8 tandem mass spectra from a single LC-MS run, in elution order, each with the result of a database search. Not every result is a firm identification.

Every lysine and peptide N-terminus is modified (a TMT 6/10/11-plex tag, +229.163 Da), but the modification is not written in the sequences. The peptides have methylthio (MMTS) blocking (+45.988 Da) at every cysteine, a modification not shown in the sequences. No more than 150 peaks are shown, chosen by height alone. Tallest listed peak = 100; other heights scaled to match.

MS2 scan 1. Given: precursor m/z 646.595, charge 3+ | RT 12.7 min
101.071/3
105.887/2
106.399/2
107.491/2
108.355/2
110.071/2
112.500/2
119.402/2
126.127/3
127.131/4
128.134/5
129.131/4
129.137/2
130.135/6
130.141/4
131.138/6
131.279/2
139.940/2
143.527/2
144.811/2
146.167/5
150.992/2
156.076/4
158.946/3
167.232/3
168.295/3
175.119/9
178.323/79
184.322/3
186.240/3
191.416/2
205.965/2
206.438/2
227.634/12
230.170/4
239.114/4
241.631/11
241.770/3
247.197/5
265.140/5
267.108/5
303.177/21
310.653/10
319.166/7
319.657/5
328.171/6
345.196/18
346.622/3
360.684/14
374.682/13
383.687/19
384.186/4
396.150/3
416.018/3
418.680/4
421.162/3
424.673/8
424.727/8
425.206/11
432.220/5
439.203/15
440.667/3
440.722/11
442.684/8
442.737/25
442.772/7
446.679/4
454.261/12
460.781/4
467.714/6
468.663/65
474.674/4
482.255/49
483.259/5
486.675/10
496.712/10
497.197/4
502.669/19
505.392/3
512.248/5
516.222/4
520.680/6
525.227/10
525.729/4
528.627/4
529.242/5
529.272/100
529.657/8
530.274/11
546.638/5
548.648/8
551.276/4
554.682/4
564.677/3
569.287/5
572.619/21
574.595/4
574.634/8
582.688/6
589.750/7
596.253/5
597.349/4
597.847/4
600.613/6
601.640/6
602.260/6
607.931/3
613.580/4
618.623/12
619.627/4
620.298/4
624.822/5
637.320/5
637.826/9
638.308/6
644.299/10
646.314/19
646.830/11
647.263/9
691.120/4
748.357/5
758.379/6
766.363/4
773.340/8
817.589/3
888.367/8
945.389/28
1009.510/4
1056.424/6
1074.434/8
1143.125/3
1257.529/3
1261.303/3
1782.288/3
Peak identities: 175.12 = y1 | 303.18 = y2 | 432.22 = y3 | 529.27 = y4 | 265.14 = y4^2+ | 644.30 = y5 | 773.34 = y6 | 888.37 = y7 | 945.39 = y8 | 1074.43 = y9 | 345.20 = b1 | 482.26 = b2 | 241.63 = b2^2+ | 569.29 = b3 | 497.20 = b6^2+ | 512.25 = y4-17 | 1056.42 = y9-18 | 551.28 = b3-18 | 638.31 = b4-98 | 319.66 = b4-98^2+ | 766.36 = b5-98 | 383.69 = b5-98^2+ | 454.26 = a2 | 101.07 = imm Q | 110.07 = imm H | 230.17 = whole tag | 126.13 = reporter ion | 127.13 = reporter ion | 128.13 = reporter ion | 129.13 = reporter ion | 129.14 = reporter ion | 130.14 = reporter ion | 130.14 = reporter ion | 131.14 = reporter ion | 384.19 = b5-98^2+ isotope | 483.26 = b2 isotope | 530.27 = y4 isotope
Proposed peptide: DHSS[Phospho]QEGDEDPEQR
ID confidence: fairly high, 95%
Cleavages seen: 12 of 13 | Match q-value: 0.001 | Neutral mass: 1936.763 Da | Specificity: one end was not made by the enzyme

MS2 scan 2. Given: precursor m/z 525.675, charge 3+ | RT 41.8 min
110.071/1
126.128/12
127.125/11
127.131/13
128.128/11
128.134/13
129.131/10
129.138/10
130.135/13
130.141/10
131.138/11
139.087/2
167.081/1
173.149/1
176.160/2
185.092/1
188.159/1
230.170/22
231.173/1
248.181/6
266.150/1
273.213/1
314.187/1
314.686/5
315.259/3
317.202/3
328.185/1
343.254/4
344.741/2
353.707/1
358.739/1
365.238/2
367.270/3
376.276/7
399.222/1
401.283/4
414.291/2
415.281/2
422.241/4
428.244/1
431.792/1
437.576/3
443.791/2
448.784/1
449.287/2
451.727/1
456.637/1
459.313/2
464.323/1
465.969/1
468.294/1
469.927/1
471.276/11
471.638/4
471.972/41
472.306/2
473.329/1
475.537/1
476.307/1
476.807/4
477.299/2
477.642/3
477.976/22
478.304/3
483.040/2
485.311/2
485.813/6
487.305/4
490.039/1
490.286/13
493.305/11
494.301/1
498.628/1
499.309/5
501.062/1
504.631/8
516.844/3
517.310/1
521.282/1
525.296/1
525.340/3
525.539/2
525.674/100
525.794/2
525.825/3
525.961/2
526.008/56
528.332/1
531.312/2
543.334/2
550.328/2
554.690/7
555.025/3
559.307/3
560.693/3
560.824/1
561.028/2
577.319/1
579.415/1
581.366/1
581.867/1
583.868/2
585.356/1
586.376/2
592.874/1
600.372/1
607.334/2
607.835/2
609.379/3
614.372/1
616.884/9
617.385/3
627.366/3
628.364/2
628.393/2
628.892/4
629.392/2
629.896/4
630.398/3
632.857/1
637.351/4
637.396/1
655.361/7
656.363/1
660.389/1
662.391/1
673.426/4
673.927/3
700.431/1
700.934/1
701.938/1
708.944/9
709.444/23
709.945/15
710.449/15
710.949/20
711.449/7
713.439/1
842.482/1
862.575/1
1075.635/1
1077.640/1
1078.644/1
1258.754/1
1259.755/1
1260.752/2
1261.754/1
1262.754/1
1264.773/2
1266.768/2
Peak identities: 376.28 = y1 | 367.27 = y2^2+ | 862.58 = y3 | 431.79 = y3^2+ | 516.84 = y5^2+ | 581.37 = y6^2+ | 616.88 = y7^2+ | 343.25 = b1 | 414.29 = b2 | 543.33 = b3 | 614.37 = b4 | 713.44 = b5 | 842.48 = b6 | 600.37 = b7^2+ | 315.26 = a1 | 586.38 = a4 | 525.67 = precursor^3+ | 230.17 = whole tag | 126.13 = reporter ion | 127.13 = reporter ion | 127.13 = reporter ion | 128.13 = reporter ion | 128.13 = reporter ion | 129.13 = reporter ion | 129.14 = reporter ion | 130.14 = reporter ion | 130.14 = reporter ion | 131.14 = reporter ion | 231.17 = whole tag isotope | 581.87 = y6^2+ isotope | 617.39 = y7^2+ isotope
Proposed peptide: IAQ[Deamidated]AVEKK
ID confidence: fairly high, 85%
Cleavages seen: 7 of 7 | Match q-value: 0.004 | Neutral mass: 1574.003 Da

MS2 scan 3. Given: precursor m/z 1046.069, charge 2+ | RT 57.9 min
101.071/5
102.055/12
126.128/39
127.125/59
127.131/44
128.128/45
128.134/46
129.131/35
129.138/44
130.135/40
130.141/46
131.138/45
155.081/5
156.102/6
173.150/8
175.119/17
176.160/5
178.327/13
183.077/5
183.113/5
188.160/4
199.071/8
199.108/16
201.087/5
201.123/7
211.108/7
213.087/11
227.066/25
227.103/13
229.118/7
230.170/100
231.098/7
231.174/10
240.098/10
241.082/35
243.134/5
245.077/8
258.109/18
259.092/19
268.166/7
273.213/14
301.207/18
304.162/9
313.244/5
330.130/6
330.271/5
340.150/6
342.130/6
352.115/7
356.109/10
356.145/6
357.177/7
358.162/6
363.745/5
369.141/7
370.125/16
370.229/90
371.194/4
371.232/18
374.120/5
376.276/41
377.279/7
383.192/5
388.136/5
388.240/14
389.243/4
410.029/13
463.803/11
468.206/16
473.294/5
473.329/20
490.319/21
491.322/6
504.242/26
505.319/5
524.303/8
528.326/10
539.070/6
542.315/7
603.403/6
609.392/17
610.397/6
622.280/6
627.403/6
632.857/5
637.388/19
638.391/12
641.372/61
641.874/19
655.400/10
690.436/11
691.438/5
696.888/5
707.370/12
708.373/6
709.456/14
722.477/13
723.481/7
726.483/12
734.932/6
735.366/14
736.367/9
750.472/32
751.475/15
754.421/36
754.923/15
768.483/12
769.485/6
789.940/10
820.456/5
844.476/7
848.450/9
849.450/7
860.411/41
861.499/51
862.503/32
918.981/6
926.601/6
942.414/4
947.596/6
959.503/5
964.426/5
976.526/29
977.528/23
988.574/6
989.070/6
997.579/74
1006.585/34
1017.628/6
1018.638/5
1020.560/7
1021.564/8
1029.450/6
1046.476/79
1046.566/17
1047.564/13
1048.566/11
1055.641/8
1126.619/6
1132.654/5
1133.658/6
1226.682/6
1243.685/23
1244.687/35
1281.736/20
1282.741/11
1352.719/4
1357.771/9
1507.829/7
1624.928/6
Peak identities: 376.28 = y1 | 490.32 = y2 | 603.40 = y3 | 690.44 = y4 | 861.50 = y6 | 976.53 = y7 | 1243.69 = y10 | 301.21 = b1 | 468.21 = b2 | 622.28 = b4 | 735.37 = b5 | 848.45 = b6 | 473.29 = y2-17 | 844.48 = y6-17 | 959.50 = y7-17 | 370.23 = b2-98 | 524.30 = b4-98 | 637.39 = b5-98 | 750.47 = b6-98 | 1017.63 = b9-98 | 1132.65 = b10-98 | 273.21 = a1 | 707.37 = a5 | 820.46 = a6 | 268.17 = internal-PGL | 383.19 = internal-PVAN[Deamidated] | 230.17 = whole tag | 126.13 = reporter ion | 127.13 = reporter ion | 127.13 = reporter ion | 128.13 = reporter ion | 128.13 = reporter ion | 129.13 = reporter ion | 129.14 = reporter ion | 130.14 = reporter ion | 130.14 = reporter ion | 131.14 = reporter ion | 231.17 = whole tag isotope | 371.23 = b2-98 isotope | 377.28 = y1 isotope | 491.32 = y2 isotope | 638.39 = b5-98 isotope | 691.44 = y4 isotope | 708.37 = a5 isotope | 736.37 = b5 isotope | 751.48 = b6-98 isotope | 849.45 = b6 isotope | 862.50 = y6 isotope | 977.53 = y7 isotope | 1018.64 = b9-98 isotope | 1133.66 = b10-98 isotope | 1244.69 = y10 isotope
Proposed peptide: AS[Phospho]PGLLPVAN[Deamidated]GNSLNK
ID confidence: fairly high, 90%
Cleavages seen: 11 of 15 | Neutral mass: 2090.123 Da

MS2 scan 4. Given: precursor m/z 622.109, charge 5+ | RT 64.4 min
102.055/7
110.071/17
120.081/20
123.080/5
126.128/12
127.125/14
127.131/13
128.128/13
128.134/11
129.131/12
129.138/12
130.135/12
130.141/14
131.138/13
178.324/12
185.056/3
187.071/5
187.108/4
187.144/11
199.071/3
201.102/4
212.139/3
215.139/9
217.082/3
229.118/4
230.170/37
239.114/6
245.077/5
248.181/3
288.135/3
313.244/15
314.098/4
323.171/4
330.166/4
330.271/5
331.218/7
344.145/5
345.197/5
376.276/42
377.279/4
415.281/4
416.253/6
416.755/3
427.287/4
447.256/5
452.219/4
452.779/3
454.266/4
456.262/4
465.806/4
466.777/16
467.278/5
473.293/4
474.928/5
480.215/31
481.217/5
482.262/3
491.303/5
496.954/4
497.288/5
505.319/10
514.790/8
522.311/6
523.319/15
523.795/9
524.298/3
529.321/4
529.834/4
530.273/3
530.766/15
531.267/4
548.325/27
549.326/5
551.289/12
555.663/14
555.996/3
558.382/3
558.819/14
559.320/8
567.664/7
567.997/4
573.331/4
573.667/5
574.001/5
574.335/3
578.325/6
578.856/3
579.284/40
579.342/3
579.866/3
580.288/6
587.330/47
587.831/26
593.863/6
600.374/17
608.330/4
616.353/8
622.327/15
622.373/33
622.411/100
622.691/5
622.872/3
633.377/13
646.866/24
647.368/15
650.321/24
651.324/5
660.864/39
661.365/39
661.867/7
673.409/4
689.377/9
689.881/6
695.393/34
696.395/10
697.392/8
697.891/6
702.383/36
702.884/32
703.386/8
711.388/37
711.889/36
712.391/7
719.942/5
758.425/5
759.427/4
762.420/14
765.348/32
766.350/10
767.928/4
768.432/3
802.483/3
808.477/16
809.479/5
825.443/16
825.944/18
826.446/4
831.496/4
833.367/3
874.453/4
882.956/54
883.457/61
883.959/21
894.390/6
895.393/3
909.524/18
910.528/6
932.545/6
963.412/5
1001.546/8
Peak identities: 376.28 = y1 | 491.30 = y2 | 548.33 = y3 | 695.39 = y4 | 808.48 = y5 | 909.52 = y6 | 523.80 = y7^2+ | 802.48 = y10^2+ | 573.67 = y11^3+ | 555.66 = y21^5+ | 331.22 = b1 | 480.22 = b2 | 579.28 = b3 | 650.32 = b4 | 765.35 = b5 | 894.39 = b6 | 473.29 = y2-18 | 514.79 = y7-18^2+ | 963.41 = b7-18 | 452.22 = a2 | 551.29 = a3 | 622.33 = a4 | 558.38 = internal-KSL | 673.41 = internal-DKSL | 102.06 = imm E | 110.07 = imm H | 120.08 = imm F | 230.17 = whole tag | 126.13 = reporter ion | 127.13 = reporter ion | 127.13 = reporter ion | 128.13 = reporter ion | 128.13 = reporter ion | 129.13 = reporter ion | 129.14 = reporter ion | 130.14 = reporter ion | 130.14 = reporter ion | 131.14 = reporter ion | 377.28 = y1 isotope | 481.22 = b2 isotope | 524.30 = y7^2+ isotope | 549.33 = y3 isotope | 574.00 = y11^3+ isotope | 574.34 = y11^3+ 2nd isotope | 580.29 = b3 isotope | 651.32 = b4 isotope | 696.40 = y4 isotope | 766.35 = b5 isotope | 809.48 = y5 isotope | 895.39 = b6 isotope | 910.53 = y6 isotope
Proposed peptide: TCVADESAANCDKSLHTLFGDK selected as M+2
ID confidence: fairly high, 85%
Could also be: TCVADESAAN[Deamidated]CDKSLHTLFGDK selected as M+1 (very low, 15%)
Cleavages seen: 15 of 21 | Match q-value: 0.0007 | Neutral mass: 3105.509 Da (M+2 peak)

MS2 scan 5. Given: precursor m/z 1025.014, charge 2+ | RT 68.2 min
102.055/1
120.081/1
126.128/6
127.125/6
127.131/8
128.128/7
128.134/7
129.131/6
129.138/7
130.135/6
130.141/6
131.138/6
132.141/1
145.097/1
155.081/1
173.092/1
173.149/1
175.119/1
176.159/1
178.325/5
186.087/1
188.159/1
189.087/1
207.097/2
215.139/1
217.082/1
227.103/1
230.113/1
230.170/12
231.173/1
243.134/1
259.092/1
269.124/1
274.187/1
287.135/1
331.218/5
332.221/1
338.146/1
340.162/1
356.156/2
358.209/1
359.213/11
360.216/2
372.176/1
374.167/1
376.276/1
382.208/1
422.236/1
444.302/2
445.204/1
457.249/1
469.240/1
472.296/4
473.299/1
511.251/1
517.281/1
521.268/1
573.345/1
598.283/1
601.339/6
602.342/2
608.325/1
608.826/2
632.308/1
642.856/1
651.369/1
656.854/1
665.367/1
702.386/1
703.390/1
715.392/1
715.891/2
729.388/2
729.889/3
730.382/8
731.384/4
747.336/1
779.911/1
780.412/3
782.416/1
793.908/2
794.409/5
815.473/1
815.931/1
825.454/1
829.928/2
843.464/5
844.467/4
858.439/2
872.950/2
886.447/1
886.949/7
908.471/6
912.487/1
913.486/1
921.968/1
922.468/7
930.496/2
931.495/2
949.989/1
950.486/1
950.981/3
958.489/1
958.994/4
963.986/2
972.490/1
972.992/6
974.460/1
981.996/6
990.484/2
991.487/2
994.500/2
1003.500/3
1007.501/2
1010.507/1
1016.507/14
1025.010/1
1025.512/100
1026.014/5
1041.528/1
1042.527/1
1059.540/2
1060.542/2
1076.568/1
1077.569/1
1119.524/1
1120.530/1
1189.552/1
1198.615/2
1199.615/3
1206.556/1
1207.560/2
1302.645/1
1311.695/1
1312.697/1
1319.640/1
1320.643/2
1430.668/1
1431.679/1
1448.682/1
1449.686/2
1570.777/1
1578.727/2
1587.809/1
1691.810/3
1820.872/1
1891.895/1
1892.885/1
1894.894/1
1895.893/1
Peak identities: 207.10 = y2 | 990.48 = y10 | 1119.52 = y11 | 1206.56 = y12 | 1319.64 = y13 | 1448.68 = y14 | 359.21 = b1 | 472.30 = b2 | 601.34 = b3 | 730.38 = b4 | 843.46 = b5 | 930.50 = b6 | 1059.54 = b7 | 608.33 = b8^2+ | 729.39 = b10^2+ | 793.91 = b11^2+ | 886.45 = b14^2+ | 921.97 = b15^2+ | 972.49 = b16^2+ | 189.09 = y2-18 | 374.17 = y5-18 | 445.20 = y6-18 | 1430.67 = y14-18 | 825.45 = b5-18 | 912.49 = b6-18 | 1041.53 = b7-18 | 1198.62 = b8-17 | 1311.70 = b9-17 | 963.99 = b16-17^2+ | 331.22 = a1 | 444.30 = a2 | 573.35 = a3 | 702.39 = a4 | 815.47 = a5 | 1016.51 = precursor-17^2+ | 1025.01 = precursor^2+ | 186.09 = internal-AGG | 230.11 = internal-GAT | 287.14 = internal-GGAT | 372.18 = internal-LEE | 102.06 = imm E | 230.17 = whole tag | 126.13 = reporter ion | 127.13 = reporter ion | 127.13 = reporter ion | 128.13 = reporter ion | 128.13 = reporter ion | 129.13 = reporter ion | 129.14 = reporter ion | 130.14 = reporter ion | 130.14 = reporter ion | 131.14 = reporter ion | 132.14 = reporter ion isotope | 231.17 = whole tag isotope | 332.22 = a1 isotope | 360.22 = b1 isotope | 473.30 = b2 isotope | 602.34 = b3 isotope | 703.39 = a4 isotope | 731.38 = b4 isotope | 844.47 = b5 isotope | 913.49 = b6-18 isotope | 931.50 = b6 isotope | 991.49 = y10 isotope | 1042.53 = b7-18 isotope | 1060.54 = b7 isotope | 1320.64 = y13 isotope | 1431.68 = y14-18 isotope
Proposed peptide: ELEEISERLEEAGGATS
ID confidence: high, 99%
Cleavages seen: 13 of 16 | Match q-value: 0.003 | Neutral mass: 2048.013 Da | Specificity: one end was not made by the enzyme

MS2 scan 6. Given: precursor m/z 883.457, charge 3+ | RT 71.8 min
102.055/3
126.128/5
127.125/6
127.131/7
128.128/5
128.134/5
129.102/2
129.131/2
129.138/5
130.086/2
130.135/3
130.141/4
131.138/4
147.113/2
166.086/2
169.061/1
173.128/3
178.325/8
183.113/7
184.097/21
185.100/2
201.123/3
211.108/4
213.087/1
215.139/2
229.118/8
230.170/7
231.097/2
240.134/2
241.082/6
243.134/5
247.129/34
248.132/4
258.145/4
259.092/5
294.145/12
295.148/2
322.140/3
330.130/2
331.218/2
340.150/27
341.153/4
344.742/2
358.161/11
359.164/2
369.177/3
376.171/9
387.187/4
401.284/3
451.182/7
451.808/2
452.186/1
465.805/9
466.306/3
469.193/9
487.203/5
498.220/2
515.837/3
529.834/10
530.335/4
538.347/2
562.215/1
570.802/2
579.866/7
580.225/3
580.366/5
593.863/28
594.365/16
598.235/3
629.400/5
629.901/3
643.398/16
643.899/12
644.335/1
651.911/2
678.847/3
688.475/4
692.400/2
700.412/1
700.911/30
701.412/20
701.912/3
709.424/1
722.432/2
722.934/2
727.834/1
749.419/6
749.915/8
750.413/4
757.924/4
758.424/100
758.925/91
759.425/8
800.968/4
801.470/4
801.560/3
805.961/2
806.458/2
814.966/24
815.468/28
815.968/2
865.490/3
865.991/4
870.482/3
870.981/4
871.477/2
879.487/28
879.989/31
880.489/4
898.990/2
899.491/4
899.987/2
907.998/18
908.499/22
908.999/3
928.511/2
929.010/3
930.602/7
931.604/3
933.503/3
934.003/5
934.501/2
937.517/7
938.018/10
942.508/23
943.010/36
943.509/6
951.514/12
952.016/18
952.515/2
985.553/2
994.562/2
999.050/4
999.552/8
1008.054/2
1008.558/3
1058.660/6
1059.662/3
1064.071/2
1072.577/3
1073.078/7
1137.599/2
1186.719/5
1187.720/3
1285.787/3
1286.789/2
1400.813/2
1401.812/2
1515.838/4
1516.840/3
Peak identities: 688.48 = y3 | 344.74 = y3^2+ | 801.56 = y4 | 401.28 = y4^2+ | 930.60 = y5 | 465.81 = y5^2+ | 579.87 = y7^2+ | 102.06 = imm E | 230.17 = whole tag | 126.13 = reporter ion | 127.13 = reporter ion | 127.13 = reporter ion | 128.13 = reporter ion | 128.13 = reporter ion | 129.13 = reporter ion | 129.14 = reporter ion | 130.14 = reporter ion | 130.14 = reporter ion | 131.14 = reporter ion | 466.31 = y5^2+ isotope | 580.37 = y7^2+ isotope | 931.60 = y5 isotope
Proposed peptide: LPS[Phospho]PSAALS[Phospho]EFVEELRRK selected as M+1
ID confidence: very low, 15%
Could also be: LPS[Phospho]PS[Phospho]AALSEFVEELRRK selected as M+1 (very low, 10%)
Neutral mass: 2647.349 Da (M+1 peak)

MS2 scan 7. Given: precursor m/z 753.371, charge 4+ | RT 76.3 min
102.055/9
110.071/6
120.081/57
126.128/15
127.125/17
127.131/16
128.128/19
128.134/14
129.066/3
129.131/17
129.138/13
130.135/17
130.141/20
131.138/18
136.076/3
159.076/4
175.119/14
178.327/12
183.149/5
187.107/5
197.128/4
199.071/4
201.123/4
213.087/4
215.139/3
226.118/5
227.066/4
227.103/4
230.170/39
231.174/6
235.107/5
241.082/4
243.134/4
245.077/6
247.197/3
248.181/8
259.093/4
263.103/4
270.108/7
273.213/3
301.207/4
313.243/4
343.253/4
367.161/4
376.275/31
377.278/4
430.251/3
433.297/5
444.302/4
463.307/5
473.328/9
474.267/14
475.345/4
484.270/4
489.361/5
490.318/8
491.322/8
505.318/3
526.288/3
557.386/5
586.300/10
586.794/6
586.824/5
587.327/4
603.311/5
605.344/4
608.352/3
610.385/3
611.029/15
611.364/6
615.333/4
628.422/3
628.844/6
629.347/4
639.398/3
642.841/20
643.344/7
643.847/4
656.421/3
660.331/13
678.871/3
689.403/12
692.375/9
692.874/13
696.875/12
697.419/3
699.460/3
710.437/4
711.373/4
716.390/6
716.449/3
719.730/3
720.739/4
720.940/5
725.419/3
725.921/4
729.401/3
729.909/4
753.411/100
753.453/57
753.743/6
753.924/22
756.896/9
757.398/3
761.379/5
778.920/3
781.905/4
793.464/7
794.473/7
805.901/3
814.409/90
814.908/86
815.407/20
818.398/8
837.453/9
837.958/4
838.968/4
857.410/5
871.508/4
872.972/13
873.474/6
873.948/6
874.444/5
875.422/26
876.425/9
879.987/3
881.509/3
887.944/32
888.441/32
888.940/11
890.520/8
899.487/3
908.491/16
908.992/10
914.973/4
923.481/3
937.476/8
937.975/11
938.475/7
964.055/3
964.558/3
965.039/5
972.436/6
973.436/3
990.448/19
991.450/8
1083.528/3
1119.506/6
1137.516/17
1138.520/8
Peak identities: 175.12 = y1 | 474.27 = y4 | 603.31 = y5 | 660.33 = y6 | 761.38 = y7 | 818.40 = y8 | 875.42 = y9 | 990.45 = y10 | 1137.52 = y11 | 301.21 = b1 | 430.25 = b2 | 729.40 = b5 | 586.30 = b9^2+ | 642.84 = b10^2+ | 692.38 = b11^2+ | 756.90 = b12^2+ | 814.41 = b13^2+ | 887.94 = b14^2+ | 937.48 = b15^2+ | 857.41 = y9-18 | 972.44 = y10-18 | 1119.51 = y11-18 | 805.90 = b13-17^2+ | 273.21 = a1 | 159.08 = internal-GT | 215.14 = internal-EI-28 | 227.07 = internal-ED-18 | 235.11 = internal-DF-28 | 243.13 = internal-EI | 245.08 = internal-ED | 263.10 = internal-DF | 102.06 = imm E | 120.08 = imm F | 230.17 = whole tag | 126.13 = reporter ion | 127.13 = reporter ion | 127.13 = reporter ion | 128.13 = reporter ion | 128.13 = reporter ion | 129.13 = reporter ion | 129.14 = reporter ion | 130.14 = reporter ion | 130.14 = reporter ion | 131.14 = reporter ion | 231.17 = whole tag isotope | 643.34 = b10^2+ isotope | 643.85 = b10^2+ 2nd isotope | 692.87 = b11^2+ isotope | 757.40 = b12^2+ isotope | 814.91 = b13^2+ isotope | 815.41 = b13^2+ 2nd isotope | 876.43 = y9 isotope | 888.44 = b14^2+ isotope | 888.94 = b14^2+ 2nd isotope | 937.98 = b15^2+ isotope | 938.48 = b15^2+ 2nd isotope | 973.44 = y10-18 isotope | 991.45 = y10 isotope | 1138.52 = y11 isotope
Proposed peptide: AQ[Deamidated]ALDRDGNLVEDFVFDGGTGEIADR
ID confidence: fairly high, 95%
Cleavages seen: 18 of 25 | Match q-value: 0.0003 | Neutral mass: 3009.455 Da

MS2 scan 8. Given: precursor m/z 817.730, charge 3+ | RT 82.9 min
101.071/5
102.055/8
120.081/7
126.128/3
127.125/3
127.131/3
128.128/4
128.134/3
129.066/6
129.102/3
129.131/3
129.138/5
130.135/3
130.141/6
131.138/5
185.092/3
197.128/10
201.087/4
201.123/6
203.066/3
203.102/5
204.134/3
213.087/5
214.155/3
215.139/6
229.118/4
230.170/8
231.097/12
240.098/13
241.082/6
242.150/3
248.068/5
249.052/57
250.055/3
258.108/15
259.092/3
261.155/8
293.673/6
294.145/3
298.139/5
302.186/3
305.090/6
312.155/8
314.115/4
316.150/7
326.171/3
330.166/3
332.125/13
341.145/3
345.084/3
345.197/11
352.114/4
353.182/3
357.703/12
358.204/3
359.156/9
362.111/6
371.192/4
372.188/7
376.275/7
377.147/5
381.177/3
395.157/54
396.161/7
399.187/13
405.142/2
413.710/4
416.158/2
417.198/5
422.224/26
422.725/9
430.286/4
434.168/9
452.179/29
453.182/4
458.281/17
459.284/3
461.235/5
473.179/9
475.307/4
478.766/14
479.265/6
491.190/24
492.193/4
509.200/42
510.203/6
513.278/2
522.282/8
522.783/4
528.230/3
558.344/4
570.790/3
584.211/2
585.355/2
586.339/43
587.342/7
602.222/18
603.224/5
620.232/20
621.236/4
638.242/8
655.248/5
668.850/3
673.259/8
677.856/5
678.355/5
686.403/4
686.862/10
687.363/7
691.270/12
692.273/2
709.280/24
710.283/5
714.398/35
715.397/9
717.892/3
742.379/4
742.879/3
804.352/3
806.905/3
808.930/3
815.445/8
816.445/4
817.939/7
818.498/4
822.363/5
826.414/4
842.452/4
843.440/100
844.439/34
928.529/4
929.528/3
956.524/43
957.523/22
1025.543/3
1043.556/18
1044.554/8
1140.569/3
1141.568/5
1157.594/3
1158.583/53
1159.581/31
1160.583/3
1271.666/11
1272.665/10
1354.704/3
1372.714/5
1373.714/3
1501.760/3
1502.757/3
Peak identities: nothing assigned
Proposed peptide: no reliable match
Neutral mass: 2450.168 Da

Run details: Species sampled: Mus musculus. Protein cleavage by trypsin. Note that the instrument was Orbitrap Fusion Lumos.